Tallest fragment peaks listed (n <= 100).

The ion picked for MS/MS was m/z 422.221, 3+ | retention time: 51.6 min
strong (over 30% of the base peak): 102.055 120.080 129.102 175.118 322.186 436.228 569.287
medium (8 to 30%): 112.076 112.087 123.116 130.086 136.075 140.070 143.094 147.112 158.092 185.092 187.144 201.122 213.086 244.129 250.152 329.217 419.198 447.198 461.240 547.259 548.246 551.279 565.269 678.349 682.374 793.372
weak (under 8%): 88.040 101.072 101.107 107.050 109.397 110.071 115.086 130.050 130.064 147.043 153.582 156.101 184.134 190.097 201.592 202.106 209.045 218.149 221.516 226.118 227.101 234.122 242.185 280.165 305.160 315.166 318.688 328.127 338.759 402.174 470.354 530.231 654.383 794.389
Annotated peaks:
175.118  y1 +R
322.186  y2 +F
436.228  y3 +N
565.269  y4 +E
678.349  y5 +I
793.372  y6 +D
461.240  y7++ +K
158.092  y1-NH3
305.160  y2-NH3
419.198  y3-NH3
547.259  y4-H2O
548.246  y4-NH3
213.086  b2-H2O
569.287  b5-H2O
682.374  b6-H2O
102.055  a1
242.185  int LK
244.129  int KD
88.040  imm(D)
101.107  imm(K)
112.087  imm(R-NH3)
120.080  imm(F)
First choice: ETLKDIENFR, 99%
Modifications: none
Calculated monoisotopic mass: 1263.6459 Da
Intensity explained: 53%
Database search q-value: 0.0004
Protein: PorV/PorQ family protein (NITMOv2_2288, A0A0K2GCV8)
Protein positions: 81-90
Neutral mass: 1263.641 Da
Stretches of unproven order: E1-L3

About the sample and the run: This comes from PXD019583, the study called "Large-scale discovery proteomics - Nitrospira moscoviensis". Material from Nitrospira moscoviensis was analysed. Experimental condition: run type: fraction series; strain: M-1; genome: NZ_CP011801.1; material: cells; medium: NOB mineral salts medium with nitrite; setting: membrane bioreactor, steady state; extract: soluble protein fraction, high pH reversed-phase fractionated; fraction: high pH fraction 3. Protease used: trypsin. For these measurements the instrument was Q Exactive.